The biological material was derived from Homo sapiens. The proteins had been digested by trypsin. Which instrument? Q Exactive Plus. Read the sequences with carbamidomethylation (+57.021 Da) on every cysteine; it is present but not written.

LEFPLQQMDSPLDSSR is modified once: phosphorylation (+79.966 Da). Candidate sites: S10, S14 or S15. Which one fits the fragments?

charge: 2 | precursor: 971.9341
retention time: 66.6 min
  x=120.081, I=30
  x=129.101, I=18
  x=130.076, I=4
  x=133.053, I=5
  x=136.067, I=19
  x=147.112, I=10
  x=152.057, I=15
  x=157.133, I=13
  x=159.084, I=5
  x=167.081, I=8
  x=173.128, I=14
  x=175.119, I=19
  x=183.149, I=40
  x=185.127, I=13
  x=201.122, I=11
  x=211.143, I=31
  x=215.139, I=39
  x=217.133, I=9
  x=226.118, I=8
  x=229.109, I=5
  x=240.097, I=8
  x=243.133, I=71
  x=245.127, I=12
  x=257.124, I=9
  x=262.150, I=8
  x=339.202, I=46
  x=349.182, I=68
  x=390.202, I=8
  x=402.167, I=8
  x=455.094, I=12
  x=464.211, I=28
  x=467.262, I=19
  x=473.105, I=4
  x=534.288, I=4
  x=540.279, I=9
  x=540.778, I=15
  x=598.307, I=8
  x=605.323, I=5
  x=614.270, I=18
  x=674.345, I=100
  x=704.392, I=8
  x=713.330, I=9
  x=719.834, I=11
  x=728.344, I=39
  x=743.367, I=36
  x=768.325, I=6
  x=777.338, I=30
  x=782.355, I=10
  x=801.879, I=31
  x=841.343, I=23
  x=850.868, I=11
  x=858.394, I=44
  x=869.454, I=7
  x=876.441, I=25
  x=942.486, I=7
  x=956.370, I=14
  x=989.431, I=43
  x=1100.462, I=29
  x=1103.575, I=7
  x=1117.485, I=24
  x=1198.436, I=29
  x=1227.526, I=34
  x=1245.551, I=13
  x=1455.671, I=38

The site is S10, that is, LEFPLQQMDS(ph)PLDSSR. The modification must be on S10, not on S14, to fit y3 at 349.182, y4 at 464.211 and y6 at 674.345. Fits S10, not S15: y3 at 349.182, y4 at 464.211 and y6 at 674.345.

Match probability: 99%
Interpreted peaks: 120.081 -> imm(F); 175.119 -> y1; 183.149 -> internal-PL-CO; 211.143 -> internal-PL; 215.139 -> a2; 243.133 -> b2; 245.127 -> y2-NH3; 257.124 -> internal-QQ; 262.150 -> y2; 339.202 -> internal-PLQ; 349.182 -> y3; 390.202 -> b3; 464.211 -> y4; 467.262 -> internal-PLQQ; 674.345 -> y6; 713.330 -> internal-PLQQMD; 728.344 -> y13-H3PO4 2+; 743.367 -> y7-H3PO4; 768.325 -> y13-H2O 2+; 777.338 -> y13 2+; 801.879 -> y14-H3PO4 2+; 841.343 -> y7; 850.868 -> y14 2+; 858.394 -> y8-H3PO4; 956.370 -> y8; 989.431 -> y9-H3PO4; 1117.485 -> y10-H3PO4; 1198.436 -> y10-NH3; 1245.551 -> y11-H3PO4